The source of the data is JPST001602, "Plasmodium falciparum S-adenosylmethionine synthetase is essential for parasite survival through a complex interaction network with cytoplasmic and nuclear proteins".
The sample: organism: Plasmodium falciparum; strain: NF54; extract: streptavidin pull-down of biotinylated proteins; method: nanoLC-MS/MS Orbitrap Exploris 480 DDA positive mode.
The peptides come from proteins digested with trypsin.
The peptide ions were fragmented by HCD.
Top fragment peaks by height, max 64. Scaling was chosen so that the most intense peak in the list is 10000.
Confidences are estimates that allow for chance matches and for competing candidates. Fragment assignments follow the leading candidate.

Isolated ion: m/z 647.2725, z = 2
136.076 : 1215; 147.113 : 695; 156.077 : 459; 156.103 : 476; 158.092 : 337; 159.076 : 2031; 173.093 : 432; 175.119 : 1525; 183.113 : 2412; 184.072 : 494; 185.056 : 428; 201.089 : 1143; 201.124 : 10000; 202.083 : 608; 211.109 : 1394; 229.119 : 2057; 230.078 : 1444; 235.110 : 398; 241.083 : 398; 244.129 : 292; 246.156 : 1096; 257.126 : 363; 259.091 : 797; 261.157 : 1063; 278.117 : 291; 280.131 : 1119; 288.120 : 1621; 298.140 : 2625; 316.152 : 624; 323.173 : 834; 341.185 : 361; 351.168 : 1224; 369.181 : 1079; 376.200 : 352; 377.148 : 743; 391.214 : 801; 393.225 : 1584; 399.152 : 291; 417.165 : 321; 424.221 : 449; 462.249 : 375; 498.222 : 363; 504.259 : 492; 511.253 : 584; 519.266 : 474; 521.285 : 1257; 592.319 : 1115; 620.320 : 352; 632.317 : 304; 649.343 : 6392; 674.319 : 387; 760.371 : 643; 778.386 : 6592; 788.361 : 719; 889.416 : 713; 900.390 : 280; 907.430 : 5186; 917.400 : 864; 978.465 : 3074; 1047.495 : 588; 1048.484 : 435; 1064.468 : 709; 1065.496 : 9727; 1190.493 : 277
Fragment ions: imm Y at 136.076, y1 at 147.113, a2 at 202.083, b2 at 230.078, y2-17 at 244.129, y2 at 261.157, b3 at 377.148, y3 at 424.221, y4 at 511.253, y5 at 674.319, y6 at 788.361, y7 at 917.400, y8 at 1064.468
Candidate: NDFENYSYNK
Estimated probability: 90%
Theoretical neutral mass: 1292.5309 Da | Error: -0.4 ppm | Backbone bonds with an ion: 8 of 9 | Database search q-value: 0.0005 | Neutral mass: 1292.530 Da | Order not fixed by the main ion series: N1-D2